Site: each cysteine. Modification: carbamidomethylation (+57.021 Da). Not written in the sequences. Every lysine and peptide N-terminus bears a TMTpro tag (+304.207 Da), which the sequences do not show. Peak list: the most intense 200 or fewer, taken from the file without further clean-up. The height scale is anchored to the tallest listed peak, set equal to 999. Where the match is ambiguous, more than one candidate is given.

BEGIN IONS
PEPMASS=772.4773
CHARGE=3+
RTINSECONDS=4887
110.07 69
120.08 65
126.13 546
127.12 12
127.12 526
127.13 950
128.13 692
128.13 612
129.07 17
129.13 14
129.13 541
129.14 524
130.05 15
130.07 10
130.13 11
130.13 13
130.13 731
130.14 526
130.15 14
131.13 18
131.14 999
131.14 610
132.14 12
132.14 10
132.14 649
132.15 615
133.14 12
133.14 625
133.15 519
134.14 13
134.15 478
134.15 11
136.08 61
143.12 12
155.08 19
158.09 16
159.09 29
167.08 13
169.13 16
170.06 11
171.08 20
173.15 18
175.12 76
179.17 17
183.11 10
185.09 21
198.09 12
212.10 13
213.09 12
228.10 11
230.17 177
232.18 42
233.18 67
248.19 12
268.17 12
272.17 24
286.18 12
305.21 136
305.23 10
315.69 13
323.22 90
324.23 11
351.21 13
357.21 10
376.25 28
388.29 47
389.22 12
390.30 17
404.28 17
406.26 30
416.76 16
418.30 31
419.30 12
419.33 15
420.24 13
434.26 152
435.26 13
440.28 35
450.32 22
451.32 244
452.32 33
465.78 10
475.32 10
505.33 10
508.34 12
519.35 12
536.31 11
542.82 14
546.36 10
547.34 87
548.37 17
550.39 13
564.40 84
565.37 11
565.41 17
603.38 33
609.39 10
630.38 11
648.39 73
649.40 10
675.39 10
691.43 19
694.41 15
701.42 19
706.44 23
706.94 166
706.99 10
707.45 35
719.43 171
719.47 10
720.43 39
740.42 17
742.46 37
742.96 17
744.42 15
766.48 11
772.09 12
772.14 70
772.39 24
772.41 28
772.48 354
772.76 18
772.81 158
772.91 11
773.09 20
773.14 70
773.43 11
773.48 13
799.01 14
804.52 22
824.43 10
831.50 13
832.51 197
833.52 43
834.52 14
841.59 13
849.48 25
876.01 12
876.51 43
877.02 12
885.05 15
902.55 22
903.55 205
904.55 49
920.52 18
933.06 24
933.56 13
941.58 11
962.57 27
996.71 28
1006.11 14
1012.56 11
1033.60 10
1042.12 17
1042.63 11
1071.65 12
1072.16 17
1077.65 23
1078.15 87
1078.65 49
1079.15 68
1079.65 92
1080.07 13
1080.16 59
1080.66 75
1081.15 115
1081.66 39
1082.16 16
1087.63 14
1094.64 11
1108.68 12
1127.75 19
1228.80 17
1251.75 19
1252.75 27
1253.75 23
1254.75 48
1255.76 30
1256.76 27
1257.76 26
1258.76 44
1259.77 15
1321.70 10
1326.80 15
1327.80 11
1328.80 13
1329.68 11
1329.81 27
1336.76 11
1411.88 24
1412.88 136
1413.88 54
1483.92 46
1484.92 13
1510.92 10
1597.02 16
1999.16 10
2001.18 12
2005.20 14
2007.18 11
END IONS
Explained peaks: 451.32 [y1 +K], 564.40 [y2 +I], 996.71 [y3 +K], 1127.75 [y4 +M], 1228.80 [y5 +T], 1412.88 [y7 +PS], 706.94 [y7++], 1483.92 [y8 +A], 742.46 [y8++], 799.01 [y9++ +L], 885.05 [y11++ +TA], 941.58 [y12++ +I], 434.26 [b1 +E], 547.34 [b2 +I], 648.39 [b3 +T], 719.43 [b4 +A], 832.51 [b5 +L], 903.55 [b6 +A], 1087.63 [b8 +PS], 876.51 [b11++ +TMK], 933.06 [b12++ +I], 630.38 [b3-H2O], 701.42 [b4-H2O], 406.26 [a1], 519.35 [a2], 691.43 [a4], 804.52 [a5], 766.48 [precursor-H2O+++], 772.48 [precursor+++], 167.08 [int. PS-H2O], 185.09 [int. PS], 268.17 [int. ITA-H2O], 286.18 [int. ITA], 357.21 [int. TALA], 849.48 [int. PSTMK], 962.57 [int. PSTMKI], 305.21 [cleaved tag], 126.13 [reporter], 127.12 [reporter], 127.12 [reporter], 127.13 [reporter], 128.13 [reporter], 128.13 [reporter], 129.13 [reporter], 129.13 [reporter], 129.14 [reporter], 130.13 [reporter], 130.13 [reporter], 130.13 [reporter], 130.14 [reporter], 130.15 [reporter], 131.13 [reporter], 131.14 [reporter], 131.14 [reporter], 132.14 [reporter], 132.14 [reporter], 132.14 [reporter], 132.15 [reporter], 133.14 [reporter], 133.14 [reporter], 133.15 [reporter], 134.14 [reporter], 134.15 [reporter], 134.15 [reporter], 435.26 [b1 13C], 452.32 [y1 13C], 565.41 [y2 13C], 707.45 [y7++ 13C], 720.43 [b4 13C], 742.96 [y8++ 13C], 772.81 [precursor+++ 13C], 773.14 [precursor+++ 13C2], 773.48 [precursor+++ 13C3], 833.52 [b5 13C], 834.52 [b5 13C2], 877.02 [b11++ 13C], 904.55 [b6 13C], 933.56 [b12++ 13C], 1413.88 [y7 13C], 1484.92 [y8 13C]
Interpretation: EITALAPSTMKIK
Reliability: 0.99
Molecular formula: C86[13C]21H186N18[15N]6O28S
Precursor error: -0.6 ppm
Cleavages seen: 11 of 12
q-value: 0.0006
Order taken from the database: P7-S8

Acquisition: The sample derives from Homo sapiens. The peptides result from digestion with trypsin. Note that the data were acquired on Orbitrap Exploris 480 with HCD fragmentation.